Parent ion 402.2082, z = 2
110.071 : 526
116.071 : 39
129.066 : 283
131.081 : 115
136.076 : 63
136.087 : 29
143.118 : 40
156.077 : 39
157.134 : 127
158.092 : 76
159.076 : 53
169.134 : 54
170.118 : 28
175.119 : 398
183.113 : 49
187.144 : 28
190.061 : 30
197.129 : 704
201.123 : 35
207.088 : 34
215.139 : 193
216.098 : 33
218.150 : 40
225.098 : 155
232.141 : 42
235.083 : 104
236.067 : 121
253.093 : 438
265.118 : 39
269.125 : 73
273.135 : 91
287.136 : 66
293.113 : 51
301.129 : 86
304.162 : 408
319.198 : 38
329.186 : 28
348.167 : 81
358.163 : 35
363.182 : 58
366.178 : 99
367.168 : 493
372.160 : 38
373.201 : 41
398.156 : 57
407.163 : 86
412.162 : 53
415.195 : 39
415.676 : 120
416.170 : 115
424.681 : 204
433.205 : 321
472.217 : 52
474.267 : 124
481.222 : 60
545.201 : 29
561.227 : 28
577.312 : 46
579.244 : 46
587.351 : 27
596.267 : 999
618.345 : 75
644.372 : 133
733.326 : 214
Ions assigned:
* 175.119 = y1 +R
* 232.141 = y2 +G
* 363.182 = y3 +M
* 577.312 = y5 +TL
* 158.092 = y1-NH3
Hits:
1) EPTLMGR, strong
Modified residues: none; Chemical formula: C33H58N10O11S; Precursor mass error: +1.4 ppm; Backbone bonds with an ion: 4 of 6; Species: Mycobacterium tuberculosis
Likely interfering peptide: SAGLGLER, 2+, precursor 401.72. Ions: b2 159.076, b3 216.098, y2 304.162, y4 474.267, y5 587.351, y6 644.372

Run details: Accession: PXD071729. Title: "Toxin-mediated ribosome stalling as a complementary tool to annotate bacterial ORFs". Species: Mycobacterium tuberculosis H37Rv. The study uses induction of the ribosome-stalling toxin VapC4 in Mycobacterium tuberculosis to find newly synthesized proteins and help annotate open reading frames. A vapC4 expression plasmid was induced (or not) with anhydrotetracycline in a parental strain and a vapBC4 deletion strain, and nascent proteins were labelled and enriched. The digest was prepared with trypsin. Spectra were acquired on Orbitrap Eclipse.